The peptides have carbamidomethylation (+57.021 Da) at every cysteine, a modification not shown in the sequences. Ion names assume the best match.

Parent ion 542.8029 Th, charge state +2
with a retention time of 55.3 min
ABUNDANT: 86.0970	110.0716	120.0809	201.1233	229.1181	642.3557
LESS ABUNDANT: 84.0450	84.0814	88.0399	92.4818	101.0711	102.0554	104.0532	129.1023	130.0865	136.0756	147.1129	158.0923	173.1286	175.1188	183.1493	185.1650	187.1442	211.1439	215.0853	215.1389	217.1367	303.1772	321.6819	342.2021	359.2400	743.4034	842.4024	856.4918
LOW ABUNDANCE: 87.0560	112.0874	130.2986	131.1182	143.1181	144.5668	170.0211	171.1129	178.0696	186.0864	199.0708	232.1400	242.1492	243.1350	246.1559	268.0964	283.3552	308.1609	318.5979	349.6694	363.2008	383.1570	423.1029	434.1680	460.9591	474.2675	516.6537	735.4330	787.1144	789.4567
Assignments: 84.0450 (imm. E-H2O), 86.0970 (imm. L/I), 101.0711 (imm. Q), 102.0554 (imm. E), 112.0874 (imm. R-NH3), 158.0923 (y1-NH3), 175.1188 (y1), 183.1493 (internal PL-CO), 187.1442 (internal LT-CO), 201.1233 (a2), 211.1439 (internal PL), 215.1389 (internal LT), 229.1181 (b2), 243.1350 (internal EL), 303.1772 (y2), 321.6819 (y5^2), 342.2021 (b3), 363.2008 (y6-H2O^2), 642.3557 (y5), 743.4034 (y6), 856.4918 (y7)
Ranking:
  VELTPLEQR, 0.98
Modified residues: none
Chemical formula: C47H81N13O16
Precursor error: -1.1 ppm
Share of listed intensity explained: 55%
Protein match: Coiled-coil domain containing 90B (ccdc90b, A0A8C4E2U2)
Residues: 58-66
Neutral mass: 1083.591 Da
Order taken from the database: V1-E2, P5-E7

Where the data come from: The origin of the sample is Dicentrarchus labrax. Sample details: material: liver; time: 85 days of feeding. The digest was prepared with trypsin. Instrument: Q Exactive.